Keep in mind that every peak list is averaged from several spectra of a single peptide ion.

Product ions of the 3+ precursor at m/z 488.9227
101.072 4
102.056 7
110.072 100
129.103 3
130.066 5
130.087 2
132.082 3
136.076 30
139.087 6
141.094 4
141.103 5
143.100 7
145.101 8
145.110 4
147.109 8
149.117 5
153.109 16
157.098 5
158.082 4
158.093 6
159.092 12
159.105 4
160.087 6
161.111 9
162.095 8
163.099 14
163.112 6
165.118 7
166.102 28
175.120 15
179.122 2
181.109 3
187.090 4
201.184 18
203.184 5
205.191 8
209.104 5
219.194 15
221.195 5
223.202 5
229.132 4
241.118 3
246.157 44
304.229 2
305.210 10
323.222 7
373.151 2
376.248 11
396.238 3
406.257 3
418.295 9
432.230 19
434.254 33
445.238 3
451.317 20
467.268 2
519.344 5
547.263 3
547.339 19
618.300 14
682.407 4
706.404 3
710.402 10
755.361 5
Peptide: (+304.21)-EIYHAWDAR - 0.99
Formula: C60[13C]7H97N18[15N]O18
Calculated monoisotopic mass: 1463.7464 Da
Residues whose order the peaks leave open: W6-D7
Assigned peaks: y1 175.120, y2 246.157, y4 547.263, y5 618.300, y6 755.361, b1 434.254, b2 547.339, b3 710.402, y1-NH3 158.093, y2-NH3 229.132, a1 406.257, a2 519.344, a3 682.407, int HA-CO 181.109, int HA 209.104, int AWD 373.151, immonium E 102.056, immonium H 110.072, immonium Y 136.076, immonium W 159.092, cleaved tag 305.210

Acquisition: The sample is from Escherichia coli. The technique used to fragment the peptides was HCD.